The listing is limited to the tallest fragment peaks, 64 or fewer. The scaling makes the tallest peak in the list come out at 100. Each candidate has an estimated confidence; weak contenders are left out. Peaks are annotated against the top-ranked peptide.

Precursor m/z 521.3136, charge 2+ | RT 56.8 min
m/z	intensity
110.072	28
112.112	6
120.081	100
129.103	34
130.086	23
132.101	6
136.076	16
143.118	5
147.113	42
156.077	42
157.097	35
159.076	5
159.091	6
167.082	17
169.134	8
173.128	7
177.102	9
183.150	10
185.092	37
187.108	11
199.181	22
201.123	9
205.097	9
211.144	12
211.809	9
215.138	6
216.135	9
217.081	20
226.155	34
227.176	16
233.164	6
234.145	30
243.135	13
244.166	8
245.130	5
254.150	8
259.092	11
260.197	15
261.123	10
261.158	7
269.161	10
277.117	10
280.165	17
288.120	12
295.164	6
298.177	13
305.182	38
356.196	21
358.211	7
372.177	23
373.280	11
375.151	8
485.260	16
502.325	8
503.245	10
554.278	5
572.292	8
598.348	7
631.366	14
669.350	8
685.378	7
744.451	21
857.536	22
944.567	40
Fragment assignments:
147.113	y1
260.197	y2
373.280	y3
502.325	y4
631.366	y5
744.451	y6
857.536	y7
944.567	y8
185.092	b2
298.177	b3
669.350	b6
129.103	y1-H2O
130.086	y1-NH3
167.082	b2-H2O
280.165	b3-H2O
157.097	a2
372.177	int IEE
485.260	int LIEE
Best hit: PSLIEELLK (99%)
PTMs: none
Chemical formula: C48H84N10O15
Error: +0.8 ppm
Taxon: Saccharomyces cerevisiae
Observed mass: 1040.613 Da
Peptide ends: one end was not made by the enzyme
Order not shown by the fragments: none

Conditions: The analysed material came from Saccharomyces cerevisiae. Sample conditions: material: affinity-purified protein complexes from cell lysate; medium: YPD rich medium; time: grown to OD600 1.0; extract: anti-FLAG or IgG bead affinity purification, on-bead trypsin digest. The digestion used trypsin. The measurements used Q Exactive HF as the mass spectrometer and HCD for fragmentation.